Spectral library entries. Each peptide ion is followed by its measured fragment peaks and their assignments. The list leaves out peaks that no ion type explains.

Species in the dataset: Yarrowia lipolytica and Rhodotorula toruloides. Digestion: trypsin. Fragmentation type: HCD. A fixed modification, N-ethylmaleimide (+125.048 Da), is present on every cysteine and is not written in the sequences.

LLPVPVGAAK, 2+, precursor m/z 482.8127
129.102 2 y1-H2O
169.133 35 internal PV-CO
197.128 29 internal PV
199.180 40 a2
227.175 14 b2
271.668 9 y6^2+
325.187 3 internal PVGA
346.208 3 y4
369.729 54 y8^2+
396.224 3 internal PVGAA
426.271 3 y9^2+
445.277 1 y5
521.308 2 internal PVPVGA
542.330 100 y6
641.395 4 y7
738.451 76 y8
Probability correct: 99%